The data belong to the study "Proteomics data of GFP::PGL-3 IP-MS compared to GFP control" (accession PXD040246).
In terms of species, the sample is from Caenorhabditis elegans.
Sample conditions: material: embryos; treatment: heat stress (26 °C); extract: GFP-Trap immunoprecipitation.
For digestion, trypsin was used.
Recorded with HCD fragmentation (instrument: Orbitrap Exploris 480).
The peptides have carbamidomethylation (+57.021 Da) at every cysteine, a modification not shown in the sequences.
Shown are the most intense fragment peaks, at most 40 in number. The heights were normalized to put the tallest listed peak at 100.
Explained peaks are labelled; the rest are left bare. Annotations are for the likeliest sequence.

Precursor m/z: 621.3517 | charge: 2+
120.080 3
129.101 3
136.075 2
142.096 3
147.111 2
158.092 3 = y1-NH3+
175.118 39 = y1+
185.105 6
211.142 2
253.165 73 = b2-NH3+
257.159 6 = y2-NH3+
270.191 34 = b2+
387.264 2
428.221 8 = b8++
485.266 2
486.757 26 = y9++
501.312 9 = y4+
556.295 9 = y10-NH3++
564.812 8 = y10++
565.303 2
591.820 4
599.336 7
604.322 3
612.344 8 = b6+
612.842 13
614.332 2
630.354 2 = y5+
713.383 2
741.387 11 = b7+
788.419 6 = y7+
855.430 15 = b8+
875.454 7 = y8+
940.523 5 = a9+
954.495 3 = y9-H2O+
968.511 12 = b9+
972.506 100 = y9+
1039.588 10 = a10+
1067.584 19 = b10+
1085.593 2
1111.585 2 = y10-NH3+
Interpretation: IRPSGTENIVR (99%)
PTMs: none; Theoretical neutral mass: 1240.6888 Da; Precursor mass error: +0.1 ppm; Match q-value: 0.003; Measured neutral mass: 1240.689 Da; Stretches of unproven order: G5-T6